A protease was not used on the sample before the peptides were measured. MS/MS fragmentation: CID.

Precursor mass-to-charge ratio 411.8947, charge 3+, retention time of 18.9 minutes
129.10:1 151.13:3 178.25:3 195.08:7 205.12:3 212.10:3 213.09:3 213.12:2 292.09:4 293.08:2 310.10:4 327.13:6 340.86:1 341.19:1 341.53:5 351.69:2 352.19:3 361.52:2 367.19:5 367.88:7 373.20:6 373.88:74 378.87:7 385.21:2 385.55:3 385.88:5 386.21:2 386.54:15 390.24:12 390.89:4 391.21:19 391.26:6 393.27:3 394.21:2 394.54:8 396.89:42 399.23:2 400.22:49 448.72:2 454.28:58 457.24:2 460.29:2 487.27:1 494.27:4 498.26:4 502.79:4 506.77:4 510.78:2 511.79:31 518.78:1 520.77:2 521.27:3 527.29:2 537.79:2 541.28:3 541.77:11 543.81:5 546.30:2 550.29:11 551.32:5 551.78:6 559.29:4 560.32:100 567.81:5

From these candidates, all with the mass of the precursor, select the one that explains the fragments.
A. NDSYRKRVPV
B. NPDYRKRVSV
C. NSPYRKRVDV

It is B, NPDYRKRVSV. Matched b and y ion counts: 1 for A, 7 for B and 1 for C.

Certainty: secure
Fragment matches: [(195.08, "b2-NH3"), (205.12, "y2"), (212.10, "b2"), (310.10, "b3-NH3"), (327.13, "b3"), (341.53, "y8^3"), (373.88, "y9^3"), (454.28, "y7^2"), (457.24, "b7-NH3^2"), (460.29, "y4"), (502.79, "y8-H2O^2"), (506.77, "b8-NH3^2"), (511.79, "y8^2"), (550.29, "b9-NH3^2"), (551.32, "y9-H2O^2"), (560.32, "y9^2")]